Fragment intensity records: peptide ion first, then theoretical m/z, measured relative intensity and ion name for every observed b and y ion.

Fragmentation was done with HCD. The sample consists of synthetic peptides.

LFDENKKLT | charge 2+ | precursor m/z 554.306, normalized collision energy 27
120.066 100 y1
261.160 387 b2
302.195 5 y5^2
361.245 96 y3
366.716 36 y6^2
376.187 152 b3
424.230 334 y7^2
438.235 246 b7^2
489.340 58 y4
494.777 999 b8^2
497.764 846 y8^2
505.229 34 b4
603.382 107 y5
619.272 24 b5
732.425 118 y6
747.367 44 b6
847.452 623 y7
875.462 276 b7
988.546 49 b8
994.520 132 y8

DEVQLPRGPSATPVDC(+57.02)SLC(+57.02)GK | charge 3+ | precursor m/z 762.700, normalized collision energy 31
147.113 79 y1
204.134 95 y2
245.077 999 b2
344.145 256 b3
364.165 234 y3
472.204 189 b4
477.249 108 y4
518.234 434 y9^2
564.281 106 y5
568.757 48 y10^2
585.288 98 b5
626.320 31 b12^2
724.312 181 y6
802.880 28 y15^2
839.339 472 y7
851.406 623 y16^2
907.948 299 y17^2
938.407 208 y8
971.977 285 y18^2
1021.512 110 y19^2
1035.460 625 y9
1079.548 30 b10
1136.507 31 y10
1150.585 82 b11
1251.633 147 b12

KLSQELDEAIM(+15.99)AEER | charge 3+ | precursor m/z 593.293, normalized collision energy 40
175.119 652 y1
242.186 117 b2
304.162 710 y2
326.142 52 y5^2
329.218 51 b3
382.684 30 y6^2
433.204 260 y3
457.277 65 b4
472.240 28 b8^2
504.241 999 y4
586.320 291 b5
651.277 778 y5
699.404 162 b6
764.361 215 y6
814.430 425 b7
825.388 36 y14^2
835.398 72 y7
943.473 274 b8
1014.510 305 b9